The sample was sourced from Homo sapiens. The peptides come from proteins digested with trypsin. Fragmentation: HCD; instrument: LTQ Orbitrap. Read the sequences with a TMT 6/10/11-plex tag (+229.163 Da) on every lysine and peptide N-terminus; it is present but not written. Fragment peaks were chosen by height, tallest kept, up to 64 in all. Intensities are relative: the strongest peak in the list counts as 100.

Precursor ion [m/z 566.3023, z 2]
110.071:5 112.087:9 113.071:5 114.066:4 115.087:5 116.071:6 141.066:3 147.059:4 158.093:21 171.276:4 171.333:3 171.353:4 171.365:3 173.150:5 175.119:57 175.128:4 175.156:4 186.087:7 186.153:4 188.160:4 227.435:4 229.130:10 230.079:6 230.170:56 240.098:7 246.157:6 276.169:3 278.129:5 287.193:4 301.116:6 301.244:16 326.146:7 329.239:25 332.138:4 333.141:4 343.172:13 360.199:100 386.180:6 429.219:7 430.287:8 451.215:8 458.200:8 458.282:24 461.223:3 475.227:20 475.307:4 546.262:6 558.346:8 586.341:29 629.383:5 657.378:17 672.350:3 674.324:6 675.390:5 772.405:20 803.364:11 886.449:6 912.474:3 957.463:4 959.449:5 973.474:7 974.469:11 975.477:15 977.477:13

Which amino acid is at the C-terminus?
Arginine, R.

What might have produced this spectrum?
VEQAN[Deamidated]NAR - 99%

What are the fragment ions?
112.087	imm(R-NH3)
158.093	y1-NH3
175.119	y1
186.087	int NA
229.130	y2-NH3
230.079	int N[Deamidated]N
230.170	cleaved tag
246.157	y2
301.116	int AN[Deamidated]N
301.244	a1
329.239	b1
343.172	y3-NH3
360.199	y3
430.287	a2
458.200	y4-NH3
458.282	b2
475.227	y4
546.262	y5
558.346	a3
586.341	b3
629.383	a4
657.378	b4
674.324	y6
772.405	b5
803.364	y7
886.449	b6

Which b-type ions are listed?
b1, b2, b3, b4, b5 and b6.

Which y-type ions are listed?
y1, y2, y3, y4, y5, y6 and y7.

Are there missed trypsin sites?
Count: 0.